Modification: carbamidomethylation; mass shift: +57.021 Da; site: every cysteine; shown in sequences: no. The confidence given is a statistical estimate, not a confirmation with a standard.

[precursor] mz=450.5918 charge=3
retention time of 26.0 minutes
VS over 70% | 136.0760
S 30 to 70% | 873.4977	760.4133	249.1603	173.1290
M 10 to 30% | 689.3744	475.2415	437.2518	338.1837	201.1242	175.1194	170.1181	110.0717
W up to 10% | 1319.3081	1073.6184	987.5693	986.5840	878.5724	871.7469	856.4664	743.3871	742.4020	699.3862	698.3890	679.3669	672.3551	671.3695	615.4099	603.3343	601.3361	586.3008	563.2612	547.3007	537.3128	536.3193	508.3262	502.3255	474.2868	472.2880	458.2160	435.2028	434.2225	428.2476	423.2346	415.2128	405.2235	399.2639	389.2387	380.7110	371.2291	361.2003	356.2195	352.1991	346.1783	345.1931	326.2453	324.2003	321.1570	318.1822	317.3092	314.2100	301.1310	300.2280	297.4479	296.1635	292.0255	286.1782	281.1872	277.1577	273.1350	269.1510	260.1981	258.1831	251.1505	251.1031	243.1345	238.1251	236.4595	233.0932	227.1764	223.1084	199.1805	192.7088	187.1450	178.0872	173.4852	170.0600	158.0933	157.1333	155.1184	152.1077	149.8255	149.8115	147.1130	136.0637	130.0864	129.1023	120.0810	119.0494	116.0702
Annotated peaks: 175.1194: y1+, 338.1837: y2+, 475.2415: y3+, 238.1251: y3++, 689.3744: y4+, 345.1931: y4++, 760.4133: y5+, 380.7110: y5++, 873.4977: y6+, 437.2518: y6++, 986.5840: y7+, 1073.6184: y8+, 537.3128: y8++, 277.1577: b2+, 158.0933: y1-NH3+, 321.1570: y2-NH3+, 458.2160: y3-NH3+, 671.3695: y4-H2O+, 672.3551: y4-NH3+, 743.3871: y5-NH3+, 856.4664: y6-NH3+, 346.1783: b3-H2O+, 249.1603: a2+, 173.1290: internal SL-CO, 199.1805: internal LL-CO, 201.1242: internal SL, 223.1084: internal YS-CO, 227.1764: internal LL, 233.0932: internal YS-H2O, 251.1031: internal YS, 258.1831: internal AK[hydroxyisobutyryl]-CO, 273.1350: internal HY-CO, 286.1782: internal AK[hydroxyisobutyryl], 301.1310: internal HY, 314.2100: internal SLL, 352.1991: internal K[hydroxyisobutyryl]H, 399.2639: internal LAK[hydroxyisobutyryl], 423.2346: internal AK[hydroxyisobutyryl]H, 536.3193: internal LAK[hydroxyisobutyryl]H, 586.3008: internal AK[hydroxyisobutyryl]HY, 110.0717: immonium H, 136.0760: immonium Y
Top candidate: LYSLLAK[hydroxyisobutyryl]HYR
ID confidence: 0.90
Monoisotopic mass: 1348.7503 Da
Precursor error: +2.4 ppm
Backbone bonds with an ion: 8 of 9
From protein: ADP-ribosylhydrolase ARH1 (Adprh, P54923)
Residues: 84-93
Species: Mus musculus
Order not fixed by the main ion series: L1-Y2

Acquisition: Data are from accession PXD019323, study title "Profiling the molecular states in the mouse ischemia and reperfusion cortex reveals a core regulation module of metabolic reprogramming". This one is from Mus musculus. Digestion protease: trypsin. For these measurements the instrument was Q Exactive Plus and fragmentation was done by HCD.